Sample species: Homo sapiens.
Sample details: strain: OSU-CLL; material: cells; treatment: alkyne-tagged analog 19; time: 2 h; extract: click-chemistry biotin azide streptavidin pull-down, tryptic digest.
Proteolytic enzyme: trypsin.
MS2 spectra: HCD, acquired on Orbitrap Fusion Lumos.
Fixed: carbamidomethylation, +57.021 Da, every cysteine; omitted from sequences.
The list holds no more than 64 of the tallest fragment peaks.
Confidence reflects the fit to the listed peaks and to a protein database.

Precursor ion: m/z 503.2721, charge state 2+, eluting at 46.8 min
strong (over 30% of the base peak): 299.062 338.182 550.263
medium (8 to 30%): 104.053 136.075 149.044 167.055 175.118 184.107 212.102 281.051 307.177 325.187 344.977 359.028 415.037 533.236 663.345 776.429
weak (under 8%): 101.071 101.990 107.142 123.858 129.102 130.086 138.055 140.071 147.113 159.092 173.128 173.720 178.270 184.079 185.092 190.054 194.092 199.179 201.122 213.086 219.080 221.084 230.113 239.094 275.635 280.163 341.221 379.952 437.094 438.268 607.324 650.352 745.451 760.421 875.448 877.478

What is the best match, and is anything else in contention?
1. QTIIPDYR, secure, 99%

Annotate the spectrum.
y1 (175.118); y2 (338.182); y4 (550.263); y4^2 (275.635); y5 (663.345); y6 (776.429); y7 (877.478); b2 (230.113); y4-17 (533.236); b2-18 (212.102); b2-17 (213.086); b3-18 (325.187); b4-18 (438.268); b6-18 (650.352); a1 (101.071); immonium Y (136.075)

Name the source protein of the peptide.
Immunoglobulin heavy constant gamma 1 (IGHG1, P01857), residues 385 to 392; number of other genes with the same peptide: 1.

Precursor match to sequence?
The calculated m/z equals 503.2718; accordingly, the error equals +0.5 ppm.

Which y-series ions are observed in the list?
y1, y2, y4, y5, y6 and y7.